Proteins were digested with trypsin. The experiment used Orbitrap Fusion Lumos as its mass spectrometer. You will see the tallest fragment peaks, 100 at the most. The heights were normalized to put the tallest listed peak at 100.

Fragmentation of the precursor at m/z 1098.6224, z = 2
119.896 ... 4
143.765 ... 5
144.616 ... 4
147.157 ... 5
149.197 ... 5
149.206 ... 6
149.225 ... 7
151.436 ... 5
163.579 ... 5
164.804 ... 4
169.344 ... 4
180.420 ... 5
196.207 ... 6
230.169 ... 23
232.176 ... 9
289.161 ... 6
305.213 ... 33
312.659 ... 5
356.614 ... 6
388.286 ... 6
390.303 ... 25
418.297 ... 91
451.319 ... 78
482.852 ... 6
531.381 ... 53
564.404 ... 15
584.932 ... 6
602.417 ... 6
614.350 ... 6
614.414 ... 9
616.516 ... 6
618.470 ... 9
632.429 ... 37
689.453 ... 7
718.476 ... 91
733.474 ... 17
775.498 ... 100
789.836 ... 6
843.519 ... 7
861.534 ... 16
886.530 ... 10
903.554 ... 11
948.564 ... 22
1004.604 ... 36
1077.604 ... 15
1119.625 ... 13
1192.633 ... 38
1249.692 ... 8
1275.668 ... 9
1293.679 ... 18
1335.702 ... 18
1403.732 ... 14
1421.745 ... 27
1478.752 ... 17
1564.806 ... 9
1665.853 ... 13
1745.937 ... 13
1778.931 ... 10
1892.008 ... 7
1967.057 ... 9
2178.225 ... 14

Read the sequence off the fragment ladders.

Neutral precursor mass: 2195.230 Da, from m/z 1098.6224 at charge 2+.

y ladder (C-terminus first), start = water + proton (19.018):
y1 451.319: +432.301 = K(+304.21)
y2 564.404: +113.085 = L/I
y4 718.476: +154.072 = a mass that would fit G + P
y5 775.498: +57.022 = G
y6 903.554: +128.056 = Q
y7 1004.604: +101.050 = T
y8 1119.625: +115.021 = D
y10 1335.702: +216.077 = a mass that would fit C + L/I, or D + T, or E + S
y12 1564.806: +229.104 = a mass that would fit Q + T
y13 1665.853: +101.047 = T
y14 1778.931: +113.078 = L/I
Between the last y ion and the whole peptide (MH+): 417.31 = L/I with the terminal +304.21

b ladder (N-terminus first), start = proton (1.007):
b1 418.297: +417.290 = L/I with the terminal +304.21
b2 531.381: +113.084 = L/I
b3 632.429: +101.048 = T
b4 733.474: +101.045 = T
b5 861.534: +128.060 = Q
b6 948.564: +87.030 = S
b7 1077.604: +129.040 = E
b8 1192.633: +115.029 = D
b9 1293.679: +101.046 = T
b10 1421.745: +128.066 = Q
b11 1478.752: +57.007 = G

That gives [+304.2071]-LLTTQSEDTQG[154.072]LK[+304.2071]; these steps do not settle the rest. L stands for leucine or isoleucine, which have the same mass.

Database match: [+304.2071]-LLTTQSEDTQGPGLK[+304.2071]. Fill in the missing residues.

Gap 154.072 -> PG (154.074)
The peptide's calculated mass is 2195.229 Da.

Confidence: 99%
Peak annotations: y1 at 451.319 | y2 at 564.404 | y4 at 718.476 | y5 at 775.498 | y6 at 903.554 | y7 at 1004.604 | y8 at 1119.625 | y10 at 1335.702 | y12 at 1564.806 | y13 at 1665.853 | y14 at 1778.931 | b1 at 418.297 | b2 at 531.381 | b3 at 632.429 | b4 at 733.474 | b5 at 861.534 | b6 at 948.564 | b7 at 1077.604 | b8 at 1192.633 | b9 at 1293.679 | b10 at 1421.745 | b11 at 1478.752 | y6-NH3 at 886.530 | b3-H2O at 614.414 | b5-H2O at 843.519 | b9-H2O at 1275.668 | b10-H2O at 1403.732 | a1 at 390.303 | whole tag at 305.213